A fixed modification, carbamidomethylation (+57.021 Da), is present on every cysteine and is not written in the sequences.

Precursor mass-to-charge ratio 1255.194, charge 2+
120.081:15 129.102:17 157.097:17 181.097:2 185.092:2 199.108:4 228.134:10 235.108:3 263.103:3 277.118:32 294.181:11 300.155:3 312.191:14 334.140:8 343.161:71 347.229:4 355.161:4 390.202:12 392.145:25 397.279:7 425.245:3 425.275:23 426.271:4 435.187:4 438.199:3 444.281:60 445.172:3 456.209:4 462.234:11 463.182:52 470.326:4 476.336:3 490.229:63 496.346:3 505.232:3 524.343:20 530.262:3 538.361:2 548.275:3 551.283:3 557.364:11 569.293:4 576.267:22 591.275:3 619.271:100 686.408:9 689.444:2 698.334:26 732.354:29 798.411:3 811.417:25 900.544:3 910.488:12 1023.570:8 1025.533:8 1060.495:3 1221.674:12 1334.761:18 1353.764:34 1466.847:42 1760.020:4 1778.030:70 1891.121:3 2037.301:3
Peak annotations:
- 347.229: y3 +SIK
- 444.281: y4 +P
- 557.364: y5 +I
- 686.408: y6 +E
- 900.544: y8 +TI
- 1353.764: y12
- 1466.847: y13 +I
- 1778.030: y16 +PTI
- 1891.121: y17 +L
- 157.097: b1 +[Carbamyl]-I
- 228.134: b2 +A
- 343.161: b3 +D
- 490.229: b4 +F
- 619.271: b5 +E
- 732.354: b6 +L
- 426.271: y4-H2O
- 1760.020: y16-H2O
- 1025.533: b9-H2O
- 129.102: a1
- 462.234: a4
- 591.275: a5
- 181.097: internal PT-H2O
- 185.092: internal PS
- 199.108: internal PT
- 235.108: internal DF-CO
- 263.103: internal DF
- 277.118: internal FE
- 294.181: internal LPT-H2O
- 312.191: internal LPT
- 334.140: internal ADF
- 355.161: internal PEQ
- 390.202: internal FEL
- 392.145: internal DFE
- 425.275: internal LPTI
- 456.209: internal PEQT
- 463.182: internal ADFE
- 505.232: internal DFEL
- 524.343: internal PTIIV
- 569.293: internal PEQTI
- 698.334: internal PEQTIE
- 120.081: F immonium
Likeliest peptide: [Carbamyl]-IADFELPTIIVPEQTIEIPSIK (very strong)
Modifications: carbamylation on the N-terminus
Calculated mass: 2508.3727 Da
Explained intensity: 85%
Bond coverage: 13 of 21
Protein match: Apolipoprotein B-100 (APOB, P04114)
Species: Homo sapiens
Neutral mass: 2508.373 Da

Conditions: The sample originates from Homo sapiens. Experimental condition: extract: depleted plasma, basic reversed-phase peptide fraction; fraction: 5. Proteolysis was carried out with trypsin. The fragmentation method was HCD.